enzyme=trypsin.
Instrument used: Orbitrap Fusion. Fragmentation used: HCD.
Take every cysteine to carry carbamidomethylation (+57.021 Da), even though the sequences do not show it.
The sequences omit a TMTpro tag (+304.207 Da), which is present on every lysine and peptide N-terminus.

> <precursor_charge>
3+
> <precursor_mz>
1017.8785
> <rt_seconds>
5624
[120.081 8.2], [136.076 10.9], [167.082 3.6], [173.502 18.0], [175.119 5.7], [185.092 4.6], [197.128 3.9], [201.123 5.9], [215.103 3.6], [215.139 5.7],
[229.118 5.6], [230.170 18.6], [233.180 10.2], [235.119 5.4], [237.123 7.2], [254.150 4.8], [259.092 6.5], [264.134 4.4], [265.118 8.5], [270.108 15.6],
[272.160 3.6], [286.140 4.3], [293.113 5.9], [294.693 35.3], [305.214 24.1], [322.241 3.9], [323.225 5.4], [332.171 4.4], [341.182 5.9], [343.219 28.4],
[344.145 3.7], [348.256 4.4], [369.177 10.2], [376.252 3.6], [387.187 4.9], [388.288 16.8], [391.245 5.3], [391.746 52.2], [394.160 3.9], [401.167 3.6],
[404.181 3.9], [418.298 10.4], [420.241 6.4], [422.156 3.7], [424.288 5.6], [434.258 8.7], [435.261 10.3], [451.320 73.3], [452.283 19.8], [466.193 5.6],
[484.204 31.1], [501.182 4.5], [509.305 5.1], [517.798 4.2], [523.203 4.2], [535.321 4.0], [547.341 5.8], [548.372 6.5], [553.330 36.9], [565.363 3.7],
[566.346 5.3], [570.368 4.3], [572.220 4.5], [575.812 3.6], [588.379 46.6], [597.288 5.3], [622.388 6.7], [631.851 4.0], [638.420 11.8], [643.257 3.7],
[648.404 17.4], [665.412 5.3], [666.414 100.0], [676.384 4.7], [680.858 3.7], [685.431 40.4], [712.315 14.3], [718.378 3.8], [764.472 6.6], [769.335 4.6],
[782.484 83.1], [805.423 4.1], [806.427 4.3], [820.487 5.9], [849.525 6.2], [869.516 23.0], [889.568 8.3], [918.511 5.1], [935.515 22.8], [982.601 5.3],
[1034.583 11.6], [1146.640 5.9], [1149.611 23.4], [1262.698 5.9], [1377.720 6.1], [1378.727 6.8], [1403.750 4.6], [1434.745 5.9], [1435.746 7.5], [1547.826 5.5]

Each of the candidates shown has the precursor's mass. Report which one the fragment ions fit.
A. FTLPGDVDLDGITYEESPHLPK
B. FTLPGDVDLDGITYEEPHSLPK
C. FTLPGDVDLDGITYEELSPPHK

C
b and y ions matched in the spectrum: 15 for A, 15 for B and 22 for C.

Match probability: 99%
Matched peaks: Imm-F (120.081), Imm-Y (136.076), internal SP-H2O (167.082), internal SP (185.092), internal TL-H2O (197.128), internal LS (201.123), internal DV (215.103), internal TL (215.139), internal DL (229.118), internal PH (235.119), internal TY-CO (237.123), internal GIT-H2O (254.150), internal EE (259.092), internal TY (265.118), internal PGD (270.108), internal GIT (272.160), internal LDG (286.140), internal YE (293.113), y2++ (294.693), cleaved tag (305.214), internal PPH (332.171), y3++ (343.219), internal DLD (344.145), internal PGDV (369.177), internal DGIT (387.187), y4++ (391.746), internal TYE (394.160), internal DLDG (401.167), internal YEE (422.156), a1 (424.288), y5++ (435.261), y1 (451.320), b1 (452.283), internal PGDVD (484.204), internal TYEE (523.203), b2-H2O (535.321), b2 (553.330), y2-H2O (570.368), y2 (588.379), internal PGDVDL (597.288), a3 (638.420), b3-H2O (648.404), b3 (666.414), y3 (685.431), y4-H2O (764.472), y4 (782.484), b5 (820.487), y5 (869.516), b6 (935.515), y6 (982.601), b7 (1034.583), b8 (1149.611), b9 (1262.698), b10 (1377.720), b10 13C (1378.727), y9 (1403.750), b11 (1434.745), b11 13C (1435.746), b12 (1547.826)